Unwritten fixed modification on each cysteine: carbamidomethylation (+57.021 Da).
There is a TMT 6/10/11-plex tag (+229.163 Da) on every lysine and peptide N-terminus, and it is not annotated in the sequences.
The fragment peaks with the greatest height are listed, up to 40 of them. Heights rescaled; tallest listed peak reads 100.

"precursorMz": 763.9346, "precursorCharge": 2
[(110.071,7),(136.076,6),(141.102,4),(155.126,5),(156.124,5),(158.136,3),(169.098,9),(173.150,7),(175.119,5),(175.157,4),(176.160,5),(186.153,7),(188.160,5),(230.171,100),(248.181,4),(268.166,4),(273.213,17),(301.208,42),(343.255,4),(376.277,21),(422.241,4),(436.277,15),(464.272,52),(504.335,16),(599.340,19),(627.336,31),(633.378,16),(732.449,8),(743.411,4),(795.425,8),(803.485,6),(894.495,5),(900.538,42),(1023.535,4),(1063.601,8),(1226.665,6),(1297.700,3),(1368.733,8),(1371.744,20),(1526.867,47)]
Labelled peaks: {"y1 +K": 376.277, "y2 +Q": 504.335, "y3 +E": 633.378, "y4 +V": 732.449, "y5 +A": 803.485, "y6 +P": 900.538, "y7 +Y": 1063.601, "y8 +Y": 1226.665, "b1 +A": 301.208, "b2 +Y": 464.272, "b3 +Y": 627.336, "b5 +PA": 795.425, "b6 +V": 894.495, "b7 +E": 1023.535, "a1": 273.213, "a2": 436.277, "a3": 599.340, "p": 1526.867, "int. PA-CO": 141.102, "int. PA": 169.098, "int. PAV": 268.166, "imm(Y)": 136.076, "intact tag": 230.171}
Interpretation: AYYPAVEQK
Confidence: 99%
Molecular formula: C66[13C]8H113N13[15N]2O19 | Precursor error: +0.0 ppm | Cleavages seen: 8 of 8 | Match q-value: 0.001 | Protein match: PHD finger protein 20 (PHF20, Q9BVI0) | Location: 846-854 | Taxon: Homo sapiens

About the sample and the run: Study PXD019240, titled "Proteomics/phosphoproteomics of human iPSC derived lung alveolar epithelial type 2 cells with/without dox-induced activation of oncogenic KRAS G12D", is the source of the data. The sample was prepared from Homo sapiens. Digestion enzyme: trypsin. Instrument used: Q Exactive HF-X. Fragment m/z values are singly charged equivalents where a charge could be assigned, and as recorded otherwise.